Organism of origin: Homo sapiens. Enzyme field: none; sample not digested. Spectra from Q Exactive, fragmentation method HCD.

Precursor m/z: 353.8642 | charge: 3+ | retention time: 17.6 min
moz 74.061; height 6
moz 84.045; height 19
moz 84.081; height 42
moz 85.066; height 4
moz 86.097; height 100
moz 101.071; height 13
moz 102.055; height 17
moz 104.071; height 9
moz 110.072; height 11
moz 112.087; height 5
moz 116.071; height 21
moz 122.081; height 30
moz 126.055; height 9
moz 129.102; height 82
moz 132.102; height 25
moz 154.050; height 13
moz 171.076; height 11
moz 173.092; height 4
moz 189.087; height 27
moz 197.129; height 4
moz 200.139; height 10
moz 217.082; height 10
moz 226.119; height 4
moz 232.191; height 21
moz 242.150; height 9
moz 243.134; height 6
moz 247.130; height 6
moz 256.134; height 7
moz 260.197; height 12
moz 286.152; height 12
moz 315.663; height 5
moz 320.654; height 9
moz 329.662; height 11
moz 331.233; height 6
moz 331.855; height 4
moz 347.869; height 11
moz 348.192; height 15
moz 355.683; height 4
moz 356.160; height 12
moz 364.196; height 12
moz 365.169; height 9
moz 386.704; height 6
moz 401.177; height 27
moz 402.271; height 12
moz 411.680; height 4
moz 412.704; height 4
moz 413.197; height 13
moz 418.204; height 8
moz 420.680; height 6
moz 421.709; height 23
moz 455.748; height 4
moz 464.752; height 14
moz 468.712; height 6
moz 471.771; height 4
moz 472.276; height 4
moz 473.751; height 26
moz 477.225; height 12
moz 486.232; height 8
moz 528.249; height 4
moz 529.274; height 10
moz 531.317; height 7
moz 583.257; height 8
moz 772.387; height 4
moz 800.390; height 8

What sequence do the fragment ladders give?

The precursor m/z of 353.8642 at charge 3+ translates to a neutral mass of 1058.571 Da.

The y ions, taken from the C-terminus, build up from water plus a proton (19.018):
y1 132.102: +113.084 = L/I
y2 260.197: +128.095 = K
y3 331.233: +71.036 = A
y4 402.271: +71.038 = A
y5 531.317: +129.046 = E
Interval from the last y ion to the full peptide (MH+): 528.26 = an open gap

b ladder, read from the N-terminal end, beginning with a proton (1.007):
b2 286.152: +285.145 = tentatively E + R, or V + W, order unknown
b3 401.177: +115.025 = D
b4 529.274: +128.097 = K
b 800.390: +271.116 = tentatively D + R, order unknown
Subtract the last b ion from the whole peptide (MH+, less water): 241.18 = tentatively K + L/I, order unknown

Combined: [285.145 Da]DKEAAKL. These steps give only the mass of each gap. Leu and Ile weigh the same, so both are written L.

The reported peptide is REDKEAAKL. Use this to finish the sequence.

The gap of 285.145 is RE, calculated 285.144.
Total: 1058.572 Da calculated, 1058.571 Da from the precursor.

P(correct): 0.99
Assigned peaks:
- 84.045: imm. E-H2O
- 84.081: imm. K-NH3
- 86.097: imm. L/I
- 102.055: imm. E
- 112.087: imm. R-NH3
- 132.102: y1
- 256.134: b4-H2O++
- 260.197: y2
- 286.152: b2
- 320.654: b5-H2O++
- 329.662: b5++
- 331.233: y3
- 348.192: prec-NH3+++
- 401.177: b3
- 402.271: y4
- 464.752: b8++
- 529.274: b4
- 531.317: y5
- 800.390: b7